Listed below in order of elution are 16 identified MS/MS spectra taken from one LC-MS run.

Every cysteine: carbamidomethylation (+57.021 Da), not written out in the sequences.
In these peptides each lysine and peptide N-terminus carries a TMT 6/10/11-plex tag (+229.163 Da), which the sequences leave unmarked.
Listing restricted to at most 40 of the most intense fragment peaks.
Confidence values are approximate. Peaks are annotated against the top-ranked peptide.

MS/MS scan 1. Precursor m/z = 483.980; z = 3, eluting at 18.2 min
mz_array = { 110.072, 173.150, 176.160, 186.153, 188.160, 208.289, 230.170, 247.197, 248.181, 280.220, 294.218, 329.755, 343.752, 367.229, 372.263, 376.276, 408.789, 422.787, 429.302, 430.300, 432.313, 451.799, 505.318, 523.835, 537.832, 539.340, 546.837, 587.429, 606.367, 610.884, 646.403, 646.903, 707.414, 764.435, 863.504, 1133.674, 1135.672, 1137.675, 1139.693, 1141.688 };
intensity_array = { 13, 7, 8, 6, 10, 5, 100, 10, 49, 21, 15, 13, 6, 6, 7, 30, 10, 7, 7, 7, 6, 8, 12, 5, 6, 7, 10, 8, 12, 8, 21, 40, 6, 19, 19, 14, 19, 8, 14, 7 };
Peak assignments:
| m/z | ion |
|---|---|
| 376.276 | y1 |
| 505.318 | y2 |
| 606.367 | y3 |
| 707.414 | y4 |
| 764.435 | y5 |
| 863.504 | y6 |
| 587.429 | b1 |
| 294.218 | b1++ |
| 343.752 | b2++ |
| 372.263 | b3++ |
| 422.787 | b4++ |
| 537.832 | b6++ |
| 230.170 | intact tag |
ID: KVGTTEK
Match confidence: 99%
Neutral mass: 1448.918 Da
Residues the ladder does not order: none

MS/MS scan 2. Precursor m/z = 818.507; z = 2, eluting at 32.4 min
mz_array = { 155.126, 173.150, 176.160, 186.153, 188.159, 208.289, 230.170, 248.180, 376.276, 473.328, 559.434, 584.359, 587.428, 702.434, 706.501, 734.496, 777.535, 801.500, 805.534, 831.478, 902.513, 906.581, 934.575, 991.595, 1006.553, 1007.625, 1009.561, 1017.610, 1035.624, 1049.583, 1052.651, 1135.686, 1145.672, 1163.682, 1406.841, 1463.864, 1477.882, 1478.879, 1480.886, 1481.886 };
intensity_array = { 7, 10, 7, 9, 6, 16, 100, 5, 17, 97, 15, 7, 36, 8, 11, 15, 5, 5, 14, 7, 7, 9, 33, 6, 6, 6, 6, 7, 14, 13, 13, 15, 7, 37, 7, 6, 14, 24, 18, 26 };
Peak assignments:
| m/z | ion |
|---|---|
| 376.276 | y1 |
| 473.328 | y2 |
| 702.434 | y4 |
| 831.478 | y5 |
| 902.513 | y6 |
| 1049.583 | y7 |
| 587.428 | b1 |
| 734.496 | b2 |
| 805.534 | b3 |
| 934.575 | b4 |
| 1035.624 | b5 |
| 1163.682 | b6 |
| 584.359 | y3-NH3 |
| 1017.610 | b5-H2O |
| 1145.672 | b6-H2O |
| 559.434 | a1 |
| 706.501 | a2 |
| 777.535 | a3 |
| 906.581 | a4 |
| 1007.625 | a5 |
| 1135.686 | a6 |
| 230.170 | intact tag |
ID: KFAETQPK
Match confidence: 99%
Neutral mass: 1634.999 Da
Residues the ladder does not order: none

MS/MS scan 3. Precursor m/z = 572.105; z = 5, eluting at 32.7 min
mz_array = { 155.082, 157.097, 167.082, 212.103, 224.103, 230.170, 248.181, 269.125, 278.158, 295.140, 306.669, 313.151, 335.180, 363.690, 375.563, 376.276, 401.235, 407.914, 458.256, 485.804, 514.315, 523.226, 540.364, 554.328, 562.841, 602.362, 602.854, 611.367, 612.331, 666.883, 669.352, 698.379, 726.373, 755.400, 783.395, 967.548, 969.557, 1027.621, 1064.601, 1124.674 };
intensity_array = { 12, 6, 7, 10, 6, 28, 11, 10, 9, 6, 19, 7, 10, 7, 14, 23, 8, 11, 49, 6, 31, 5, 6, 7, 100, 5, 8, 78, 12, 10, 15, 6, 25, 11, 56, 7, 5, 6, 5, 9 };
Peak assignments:
| m/z | ion |
|---|---|
| 376.276 | y1 |
| 485.804 | y8++ |
| 1027.621 | y9 |
| 514.315 | y9++ |
| 1124.674 | y10 |
| 562.841 | y10++ |
| 375.563 | y10+++ |
| 611.367 | y11++ |
| 407.914 | y11+++ |
| 401.235 | b3 |
| 458.256 | b4 |
| 612.331 | b6 |
| 669.352 | b7 |
| 726.373 | b8 |
| 783.395 | b9 |
| 554.328 | y10-NH3++ |
| 602.854 | y11-NH3++ |
| 666.883 | y12-NH3++ |
| 698.379 | a8 |
| 755.400 | a9 |
| 155.082 | int GP |
| 212.103 | int GGP |
| 269.125 | int GGGP |
| 295.140 | int PSQ-H2O |
| 313.151 | int PSQ |
| 230.170 | intact tag |
ID: GGGGPGGGGPGGGSAGGPSQPPGGGGPGIRK
Match confidence: 90%
Neutral mass: 2855.489 Da
Residues the ladder does not order: G1-G3, P5-G6, P10-Q20, G24-R30

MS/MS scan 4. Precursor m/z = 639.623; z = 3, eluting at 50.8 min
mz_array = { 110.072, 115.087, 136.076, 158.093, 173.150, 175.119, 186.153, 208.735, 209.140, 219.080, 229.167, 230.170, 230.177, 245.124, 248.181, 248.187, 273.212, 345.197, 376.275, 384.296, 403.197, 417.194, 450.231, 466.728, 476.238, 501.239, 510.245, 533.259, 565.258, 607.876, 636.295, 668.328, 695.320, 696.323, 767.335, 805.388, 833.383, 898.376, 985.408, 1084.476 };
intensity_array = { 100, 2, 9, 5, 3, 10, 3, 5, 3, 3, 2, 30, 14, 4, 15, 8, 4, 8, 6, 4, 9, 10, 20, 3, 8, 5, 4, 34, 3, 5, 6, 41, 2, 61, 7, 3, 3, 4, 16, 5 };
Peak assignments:
| m/z | ion |
|---|---|
| 175.119 | y1 |
| 450.231 | y4 |
| 565.258 | y5 |
| 636.295 | y6 |
| 767.335 | y7 |
| 898.376 | y8 |
| 985.408 | y9 |
| 1084.476 | y10 |
| 345.197 | b1 |
| 476.238 | b2 |
| 533.259 | b3 |
| 696.323 | b4 |
| 833.383 | b5 |
| 417.194 | b5++ |
| 466.728 | b6++ |
| 510.245 | b7++ |
| 158.093 | y1-NH3 |
| 245.124 | y2-NH3 |
| 501.239 | b7-H2O++ |
| 668.328 | a4 |
| 805.388 | a5 |
| 219.080 | int SM |
| 110.072 | imm. H |
| 136.076 | imm. Y |
| 230.170 | intact tag |
ID: DMGYHVSMMADSTSR
Match confidence: 99%
Neutral mass: 1915.847 Da
Residues the ladder does not order: S12-S14

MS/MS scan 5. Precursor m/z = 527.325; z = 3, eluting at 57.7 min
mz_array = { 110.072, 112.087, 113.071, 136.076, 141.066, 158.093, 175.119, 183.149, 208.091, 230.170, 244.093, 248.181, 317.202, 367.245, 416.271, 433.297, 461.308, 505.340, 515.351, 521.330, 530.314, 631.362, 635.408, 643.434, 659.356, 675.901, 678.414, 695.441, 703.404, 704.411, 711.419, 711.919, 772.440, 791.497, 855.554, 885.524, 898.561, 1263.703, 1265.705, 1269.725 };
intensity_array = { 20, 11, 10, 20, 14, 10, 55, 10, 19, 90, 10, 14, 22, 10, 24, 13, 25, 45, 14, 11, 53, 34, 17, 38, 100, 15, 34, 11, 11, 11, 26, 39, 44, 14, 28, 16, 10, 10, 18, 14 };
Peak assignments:
| m/z | ion |
|---|---|
| 175.119 | y1 |
| 695.441 | y3 |
| 461.308 | y5++ |
| 317.202 | b1 |
| 416.271 | b2 |
| 530.314 | b3 |
| 659.356 | b4 |
| 772.440 | b5 |
| 885.524 | b6 |
| 158.093 | y1-NH3 |
| 515.351 | y2-NH3 |
| 678.414 | y3-NH3 |
| 791.497 | y4-NH3 |
| 631.362 | a4 |
| 244.093 | int NE |
| 521.330 | int YK |
| 112.087 | imm. R-NH3 |
| 136.076 | imm. Y |
| 230.170 | intact tag |
ID: SVNELIYKR
Match confidence: 99%
Neutral mass: 1578.953 Da
Residues the ladder does not order: Y7-K8

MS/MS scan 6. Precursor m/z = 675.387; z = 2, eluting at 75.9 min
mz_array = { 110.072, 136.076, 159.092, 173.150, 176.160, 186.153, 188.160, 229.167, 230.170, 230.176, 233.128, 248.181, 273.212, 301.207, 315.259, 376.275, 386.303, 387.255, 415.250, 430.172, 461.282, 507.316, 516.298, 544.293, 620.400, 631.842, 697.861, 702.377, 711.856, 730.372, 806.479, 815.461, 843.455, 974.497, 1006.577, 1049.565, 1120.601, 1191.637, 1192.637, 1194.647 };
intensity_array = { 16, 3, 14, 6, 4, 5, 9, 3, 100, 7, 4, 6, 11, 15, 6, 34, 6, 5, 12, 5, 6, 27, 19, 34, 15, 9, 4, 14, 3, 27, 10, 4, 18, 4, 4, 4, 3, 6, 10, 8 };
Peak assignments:
| m/z | ion |
|---|---|
| 376.275 | y1 |
| 507.316 | y2 |
| 620.400 | y3 |
| 806.479 | y4 |
| 1049.565 | y6 |
| 301.207 | b1 |
| 415.250 | b2 |
| 544.293 | b3 |
| 730.372 | b4 |
| 843.455 | b5 |
| 974.497 | b6 |
| 273.212 | a1 |
| 387.255 | a2 |
| 516.298 | a3 |
| 702.377 | a4 |
| 815.461 | a5 |
| 430.172 | int NEW |
| 159.092 | imm. W |
| 230.170 | intact tag |
ID: ANEWLMK
Match confidence: 99%
Neutral mass: 1348.759 Da
Residues the ladder does not order: none

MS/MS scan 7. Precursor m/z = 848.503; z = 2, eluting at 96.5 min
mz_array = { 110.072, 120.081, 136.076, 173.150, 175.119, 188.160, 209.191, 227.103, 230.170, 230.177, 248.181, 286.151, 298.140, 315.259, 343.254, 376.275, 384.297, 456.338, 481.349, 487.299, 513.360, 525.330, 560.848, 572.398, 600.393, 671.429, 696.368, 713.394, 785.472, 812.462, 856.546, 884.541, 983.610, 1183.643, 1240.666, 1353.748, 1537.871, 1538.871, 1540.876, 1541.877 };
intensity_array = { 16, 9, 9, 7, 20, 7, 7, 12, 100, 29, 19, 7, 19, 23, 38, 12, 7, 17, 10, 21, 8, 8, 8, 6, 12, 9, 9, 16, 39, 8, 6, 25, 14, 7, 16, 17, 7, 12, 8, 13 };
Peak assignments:
| m/z | ion |
|---|---|
| 175.119 | y1 |
| 487.299 | y4 |
| 713.394 | y6 |
| 812.462 | y7 |
| 1183.643 | y11 |
| 1240.666 | y12 |
| 1353.748 | y13 |
| 343.254 | b1 |
| 456.338 | b2 |
| 513.360 | b3 |
| 600.393 | b4 |
| 671.429 | b5 |
| 785.472 | b6 |
| 884.541 | b7 |
| 983.610 | b8 |
| 286.151 | y2-NH3 |
| 696.368 | y6-NH3 |
| 315.259 | a1 |
| 572.398 | a4 |
| 856.546 | a7 |
| 227.103 | int PE |
| 298.140 | int PEA |
| 230.170 | intact tag |
ID: LLGSANVVPEALQR
Match confidence: 99%
Neutral mass: 1694.991 Da
Residues the ladder does not order: P9-E10, A11-Q13

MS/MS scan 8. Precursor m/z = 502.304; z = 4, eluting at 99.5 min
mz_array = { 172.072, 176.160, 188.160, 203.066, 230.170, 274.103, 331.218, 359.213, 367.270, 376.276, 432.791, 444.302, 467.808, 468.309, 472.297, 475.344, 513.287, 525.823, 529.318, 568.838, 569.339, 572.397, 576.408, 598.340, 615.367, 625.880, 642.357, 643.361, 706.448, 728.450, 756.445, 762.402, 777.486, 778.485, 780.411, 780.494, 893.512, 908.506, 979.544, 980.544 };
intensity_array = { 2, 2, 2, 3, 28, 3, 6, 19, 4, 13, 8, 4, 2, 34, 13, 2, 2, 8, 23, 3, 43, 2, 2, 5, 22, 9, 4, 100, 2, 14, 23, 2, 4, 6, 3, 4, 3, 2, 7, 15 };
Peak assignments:
| m/z | ion |
|---|---|
| 376.276 | y1 |
| 367.270 | y2++ |
| 432.791 | y3++ |
| 468.309 | y4++ |
| 525.823 | y5++ |
| 569.339 | y6++ |
| 625.880 | y7++ |
| 359.213 | b1 |
| 472.297 | b2 |
| 529.318 | b3 |
| 643.361 | b4 |
| 756.445 | b5 |
| 331.218 | a1 |
| 444.302 | a2 |
| 615.367 | a4 |
| 728.450 | a5 |
| 172.072 | int GN |
| 203.066 | int SD |
| 274.103 | int SDA |
| 230.170 | intact tag |
ID: EIGNIISDAMKK
Match confidence: 99%
Neutral mass: 2005.187 Da
Residues the ladder does not order: none

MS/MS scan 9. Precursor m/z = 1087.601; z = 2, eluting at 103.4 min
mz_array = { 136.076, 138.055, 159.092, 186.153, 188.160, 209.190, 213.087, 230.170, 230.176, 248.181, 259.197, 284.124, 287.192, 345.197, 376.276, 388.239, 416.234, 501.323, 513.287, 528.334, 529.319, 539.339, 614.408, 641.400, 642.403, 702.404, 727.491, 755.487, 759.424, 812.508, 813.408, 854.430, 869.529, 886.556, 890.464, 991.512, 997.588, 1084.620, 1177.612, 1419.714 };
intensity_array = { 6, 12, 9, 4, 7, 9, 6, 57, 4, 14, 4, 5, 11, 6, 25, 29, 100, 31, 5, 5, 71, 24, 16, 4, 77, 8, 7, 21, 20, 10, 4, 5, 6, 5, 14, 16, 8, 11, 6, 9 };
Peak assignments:
| m/z | ion |
|---|---|
| 376.276 | y1 |
| 539.339 | y2 |
| 702.404 | y3 |
| 759.424 | y4 |
| 890.464 | y5 |
| 991.512 | y6 |
| 1177.612 | y8 |
| 1419.714 | y11 |
| 287.192 | b1 |
| 416.234 | b2 |
| 529.319 | b3 |
| 642.403 | b4 |
| 755.487 | b5 |
| 812.508 | b6 |
| 869.529 | b7 |
| 997.588 | b8 |
| 1084.620 | b9 |
| 259.197 | a1 |
| 388.239 | a2 |
| 501.323 | a3 |
| 614.408 | a4 |
| 727.491 | a5 |
| 136.076 | imm. Y |
| 230.170 | intact tag |
ID: GEILIGGQSVTMGYYK
Match confidence: 99%
Neutral mass: 2173.187 Da
Residues the ladder does not order: none

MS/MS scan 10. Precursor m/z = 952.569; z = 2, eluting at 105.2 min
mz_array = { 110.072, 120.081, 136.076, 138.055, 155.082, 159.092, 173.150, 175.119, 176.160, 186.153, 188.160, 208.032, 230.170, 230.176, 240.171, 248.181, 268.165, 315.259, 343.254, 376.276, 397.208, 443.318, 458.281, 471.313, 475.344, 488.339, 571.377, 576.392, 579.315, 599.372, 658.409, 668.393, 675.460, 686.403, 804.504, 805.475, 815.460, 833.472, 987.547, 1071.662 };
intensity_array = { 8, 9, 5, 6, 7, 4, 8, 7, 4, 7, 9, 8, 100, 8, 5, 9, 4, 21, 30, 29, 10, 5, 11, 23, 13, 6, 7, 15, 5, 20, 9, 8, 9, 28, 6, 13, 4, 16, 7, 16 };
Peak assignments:
| m/z | ion |
|---|---|
| 376.276 | y1 |
| 475.344 | y2 |
| 576.392 | y3 |
| 675.460 | y4 |
| 804.504 | y5 |
| 1071.662 | y8 |
| 343.254 | b1 |
| 471.313 | b2 |
| 599.372 | b3 |
| 686.403 | b4 |
| 833.472 | b5 |
| 987.547 | b7 |
| 668.393 | b4-H2O |
| 815.460 | b5-H2O |
| 315.259 | a1 |
| 443.318 | a2 |
| 571.377 | a3 |
| 658.409 | a4 |
| 805.475 | a5 |
| 155.082 | int PG |
| 268.165 | int PGI |
| 397.208 | int PGIE |
| 120.081 | imm. F |
| 230.170 | intact tag |
ID: LQQSFPGIEVTVK
Match confidence: 99%
Neutral mass: 1903.123 Da
Residues the ladder does not order: P6-G7

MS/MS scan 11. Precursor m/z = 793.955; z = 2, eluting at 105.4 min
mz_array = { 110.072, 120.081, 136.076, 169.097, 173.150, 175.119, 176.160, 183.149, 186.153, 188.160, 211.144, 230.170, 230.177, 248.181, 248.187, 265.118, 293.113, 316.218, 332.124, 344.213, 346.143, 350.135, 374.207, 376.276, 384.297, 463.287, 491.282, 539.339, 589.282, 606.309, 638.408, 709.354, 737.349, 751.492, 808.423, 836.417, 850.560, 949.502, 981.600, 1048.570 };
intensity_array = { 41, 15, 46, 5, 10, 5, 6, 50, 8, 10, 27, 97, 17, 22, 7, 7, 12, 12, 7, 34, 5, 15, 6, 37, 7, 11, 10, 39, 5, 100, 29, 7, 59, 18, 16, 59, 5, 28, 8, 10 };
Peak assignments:
| m/z | ion |
|---|---|
| 376.276 | y1 |
| 539.339 | y2 |
| 638.408 | y3 |
| 751.492 | y4 |
| 850.560 | y5 |
| 981.600 | y6 |
| 344.213 | b1 |
| 491.282 | b2 |
| 606.309 | b3 |
| 737.349 | b4 |
| 836.417 | b5 |
| 949.502 | b6 |
| 1048.570 | b7 |
| 589.282 | b3-NH3 |
| 316.218 | a1 |
| 463.287 | a2 |
| 709.354 | a4 |
| 808.423 | a5 |
| 346.143 | int DMV |
| 120.081 | imm. F |
| 136.076 | imm. Y |
| 230.170 | intact tag |
ID: NFDMVIVYK
Match confidence: 99%
Neutral mass: 1585.895 Da
Residues the ladder does not order: none

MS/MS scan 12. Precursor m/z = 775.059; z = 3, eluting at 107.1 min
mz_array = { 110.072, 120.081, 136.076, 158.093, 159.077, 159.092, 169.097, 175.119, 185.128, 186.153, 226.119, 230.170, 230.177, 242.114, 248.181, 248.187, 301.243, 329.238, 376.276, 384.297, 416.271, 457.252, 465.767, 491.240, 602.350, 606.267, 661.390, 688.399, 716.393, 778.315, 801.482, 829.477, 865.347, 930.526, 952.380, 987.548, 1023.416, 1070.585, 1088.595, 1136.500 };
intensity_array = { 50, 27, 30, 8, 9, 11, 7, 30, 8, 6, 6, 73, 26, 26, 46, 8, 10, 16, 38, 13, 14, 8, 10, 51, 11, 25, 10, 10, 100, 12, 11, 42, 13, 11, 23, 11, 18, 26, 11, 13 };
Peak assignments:
| m/z | ion |
|---|---|
| 175.119 | y1 |
| 491.240 | y4 |
| 606.267 | y5 |
| 778.315 | y7 |
| 865.347 | y8 |
| 952.380 | y9 |
| 1023.416 | y10 |
| 1136.500 | y11 |
| 329.238 | b1 |
| 416.271 | b2 |
| 602.350 | b3 |
| 716.393 | b4 |
| 829.477 | b5 |
| 930.526 | b6 |
| 987.548 | b7 |
| 1088.595 | b8 |
| 158.093 | y1-NH3 |
| 1070.585 | b8-H2O |
| 301.243 | a1 |
| 688.399 | a4 |
| 801.482 | a5 |
| 159.077 | int TG |
| 185.128 | int LA |
| 159.092 | imm. W |
| 230.170 | intact tag |
ID: VSWNITGTVLASSGDDGCVR
Match confidence: 99%
Neutral mass: 2322.155 Da
Residues the ladder does not order: G14-D15, G17-V19

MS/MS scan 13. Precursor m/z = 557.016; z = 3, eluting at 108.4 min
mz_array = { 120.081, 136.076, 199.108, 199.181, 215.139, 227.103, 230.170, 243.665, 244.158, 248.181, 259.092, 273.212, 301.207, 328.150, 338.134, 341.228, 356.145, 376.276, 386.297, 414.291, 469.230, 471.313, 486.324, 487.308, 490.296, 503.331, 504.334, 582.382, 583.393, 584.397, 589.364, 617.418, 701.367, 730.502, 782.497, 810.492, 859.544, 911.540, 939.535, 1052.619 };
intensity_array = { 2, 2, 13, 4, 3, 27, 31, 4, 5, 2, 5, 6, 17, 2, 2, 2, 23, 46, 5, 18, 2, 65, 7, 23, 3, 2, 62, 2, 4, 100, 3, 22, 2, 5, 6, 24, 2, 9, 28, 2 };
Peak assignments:
| m/z | ion |
|---|---|
| 376.276 | y1 |
| 504.334 | y2 |
| 617.418 | y3 |
| 730.502 | y4 |
| 859.544 | y5 |
| 301.207 | b1 |
| 414.291 | b2 |
| 471.313 | b3 |
| 584.397 | b4 |
| 810.492 | b6 |
| 939.535 | b7 |
| 1052.619 | b8 |
| 486.324 | y2-H2O |
| 487.308 | y2-NH3 |
| 244.158 | y2-NH3++ |
| 273.212 | a1 |
| 386.297 | a2 |
| 782.497 | a6 |
| 911.540 | a7 |
| 199.108 | int PE-CO |
| 227.103 | int PE |
| 259.092 | int EE |
| 338.134 | int PEE-H2O |
| 356.145 | int PEE |
| 469.230 | int LPEE |
| 230.170 | intact tag |
ID: AIGLPEELIQK
Match confidence: 99%
Neutral mass: 1668.026 Da
Residues the ladder does not order: P5-E6

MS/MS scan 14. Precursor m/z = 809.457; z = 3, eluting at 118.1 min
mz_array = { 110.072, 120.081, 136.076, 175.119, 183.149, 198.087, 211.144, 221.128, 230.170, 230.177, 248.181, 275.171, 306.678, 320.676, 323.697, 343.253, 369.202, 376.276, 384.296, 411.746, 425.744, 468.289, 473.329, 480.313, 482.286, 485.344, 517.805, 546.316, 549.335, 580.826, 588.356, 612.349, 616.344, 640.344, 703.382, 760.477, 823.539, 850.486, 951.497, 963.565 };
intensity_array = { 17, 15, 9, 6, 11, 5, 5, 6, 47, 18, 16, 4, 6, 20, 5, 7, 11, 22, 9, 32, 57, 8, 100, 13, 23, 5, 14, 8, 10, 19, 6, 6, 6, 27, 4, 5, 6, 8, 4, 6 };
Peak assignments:
| m/z | ion |
|---|---|
| 376.276 | y1 |
| 473.329 | y2 |
| 588.356 | y3 |
| 703.382 | y4 |
| 951.497 | y6 |
| 343.253 | b1 |
| 480.313 | b2 |
| 640.344 | b3 |
| 320.676 | b3++ |
| 369.202 | b4++ |
| 850.486 | b5 |
| 425.744 | b5++ |
| 963.565 | b6 |
| 482.286 | b6++ |
| 517.805 | b7++ |
| 546.316 | b8++ |
| 580.826 | b9-H2O++ |
| 616.344 | b10-H2O++ |
| 612.349 | a3 |
| 183.149 | int PL-CO |
| 211.144 | int PL |
| 110.072 | imm. H |
| 120.081 | imm. F |
| 230.170 | intact tag |
ID: IHCPLLAGSALITFDDPK
Match confidence: 99%
Neutral mass: 2425.349 Da
Residues the ladder does not order: S9-I12, T13-F14

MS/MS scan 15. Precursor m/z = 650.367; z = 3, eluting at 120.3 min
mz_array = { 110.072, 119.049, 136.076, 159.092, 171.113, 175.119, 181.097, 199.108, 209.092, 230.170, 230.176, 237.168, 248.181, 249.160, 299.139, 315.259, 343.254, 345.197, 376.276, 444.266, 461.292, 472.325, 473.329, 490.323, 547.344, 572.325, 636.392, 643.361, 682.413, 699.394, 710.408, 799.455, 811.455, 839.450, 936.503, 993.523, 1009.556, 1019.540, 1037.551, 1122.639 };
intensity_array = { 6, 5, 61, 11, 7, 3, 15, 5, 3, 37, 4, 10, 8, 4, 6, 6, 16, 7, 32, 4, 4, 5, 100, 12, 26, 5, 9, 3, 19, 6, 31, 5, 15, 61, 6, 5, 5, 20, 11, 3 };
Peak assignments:
| m/z | ion |
|---|---|
| 376.276 | y1 |
| 473.329 | y2 |
| 237.168 | y2++ |
| 636.392 | y3 |
| 799.455 | y4 |
| 343.254 | b1 |
| 490.323 | b2 |
| 547.344 | b3 |
| 710.408 | b4 |
| 839.450 | b5 |
| 936.503 | b6 |
| 1037.551 | b7 |
| 1019.540 | b7-H2O |
| 315.259 | a1 |
| 682.413 | a4 |
| 811.455 | a5 |
| 1009.556 | a7 |
| 171.113 | int PT-CO |
| 181.097 | int PT-H2O |
| 199.108 | int PT |
| 136.076 | imm. Y |
| 230.170 | intact tag |
ID: LFGYEPTIYYPK
Match confidence: 99%
Neutral mass: 1948.079 Da
Residues the ladder does not order: none

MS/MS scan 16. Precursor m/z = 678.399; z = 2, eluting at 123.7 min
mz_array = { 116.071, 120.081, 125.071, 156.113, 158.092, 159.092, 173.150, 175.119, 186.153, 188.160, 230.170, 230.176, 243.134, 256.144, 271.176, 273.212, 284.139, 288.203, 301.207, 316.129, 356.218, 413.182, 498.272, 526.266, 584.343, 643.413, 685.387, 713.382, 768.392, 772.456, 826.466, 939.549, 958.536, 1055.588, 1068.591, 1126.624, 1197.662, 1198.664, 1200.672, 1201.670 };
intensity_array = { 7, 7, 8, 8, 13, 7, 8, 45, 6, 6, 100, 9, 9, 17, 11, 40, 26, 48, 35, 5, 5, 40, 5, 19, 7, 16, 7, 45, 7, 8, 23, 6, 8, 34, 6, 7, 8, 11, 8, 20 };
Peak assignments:
| m/z | ion |
|---|---|
| 175.119 | y1 |
| 288.203 | y2 |
| 643.413 | y5 |
| 772.456 | y6 |
| 958.536 | y7 |
| 1055.588 | y8 |
| 301.207 | b1 |
| 584.343 | b3 |
| 713.382 | b4 |
| 826.466 | b5 |
| 939.549 | b6 |
| 1068.591 | b7 |
| 158.092 | y1-NH3 |
| 271.176 | y2-NH3 |
| 273.212 | a1 |
| 685.387 | a4 |
| 243.134 | int EL |
| 256.144 | int PW-CO |
| 284.139 | int PW |
| 316.129 | int WE |
| 356.218 | int ELL |
| 413.182 | int PWE |
| 526.266 | int PWEL |
| 768.392 | int PWELLE |
| 159.092 | imm. W |
| 230.170 | intact tag |
ID: APWELLELR
Match confidence: 99%
Neutral mass: 1354.783 Da
Residues the ladder does not order: none

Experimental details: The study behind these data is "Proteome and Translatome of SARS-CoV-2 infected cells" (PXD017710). Sampled organism(s): Homo sapiens. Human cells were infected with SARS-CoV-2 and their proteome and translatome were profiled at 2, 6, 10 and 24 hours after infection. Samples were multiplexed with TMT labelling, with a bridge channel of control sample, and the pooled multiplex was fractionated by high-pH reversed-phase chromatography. Sample details: run type: fraction series; material: cells; fraction: 6. Digested with trypsin. Instrument = Q Exactive HF; fragmentation = HCD.